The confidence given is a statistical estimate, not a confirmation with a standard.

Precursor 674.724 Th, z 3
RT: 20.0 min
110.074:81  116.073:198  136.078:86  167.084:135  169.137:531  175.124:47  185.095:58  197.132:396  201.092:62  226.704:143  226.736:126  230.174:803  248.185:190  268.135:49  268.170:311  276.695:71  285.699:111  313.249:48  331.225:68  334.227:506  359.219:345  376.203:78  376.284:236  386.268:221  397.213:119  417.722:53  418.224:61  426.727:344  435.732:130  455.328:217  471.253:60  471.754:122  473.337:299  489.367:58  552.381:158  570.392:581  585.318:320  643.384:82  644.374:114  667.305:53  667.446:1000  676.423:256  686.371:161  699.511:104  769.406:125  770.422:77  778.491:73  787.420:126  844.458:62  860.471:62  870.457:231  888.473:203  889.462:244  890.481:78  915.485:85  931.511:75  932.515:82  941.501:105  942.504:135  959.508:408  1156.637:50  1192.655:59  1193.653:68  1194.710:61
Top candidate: [TMT6plex]-EPETTTAPVAEPPK[TMT6plex]P
Match confidence: very high, 99%
Molecular formula: C85[13C]8H150N18[15N]2O29
Monoisotopic mass: 2021.1087 Da
Bond coverage: 10 of 14
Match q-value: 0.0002
Observed mass: 2021.150 Da
Stretches of unproven order: P2-E3, P8-E11
What each peak is:
116.073 → y1
169.137 → int(PV-CO)
197.132 → int(PV)
201.092 → int(AE)
230.174 → tag ion
268.170 → int(APV)
285.699 → y3^2
331.225 → a1
334.227 → y4^2
359.219 → b1
397.213 → int(PVAE)
455.328 → y2-H2O
473.337 → y2
552.381 → y3-H2O
570.392 → y3
585.318 → b3
667.446 → y4
686.371 → b4
769.406 → b5-H2O
770.422 → b5-H2O iso1
787.420 → b5
860.471 → a6
870.457 → b6-H2O
888.473 → b6
931.511 → a7
932.515 → a7 iso1
941.501 → b7-H2O
959.508 → b7

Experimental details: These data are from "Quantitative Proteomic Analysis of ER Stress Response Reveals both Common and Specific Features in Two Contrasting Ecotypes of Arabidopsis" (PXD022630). The sample analysed here came from Arabidopsis thaliana. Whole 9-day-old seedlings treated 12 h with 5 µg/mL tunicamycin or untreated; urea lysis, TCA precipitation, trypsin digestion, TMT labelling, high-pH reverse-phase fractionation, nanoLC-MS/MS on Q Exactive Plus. The sample: material: whole seedlings. Enzyme used for proteolysis: trypsin. Which fragmentation method? HCD.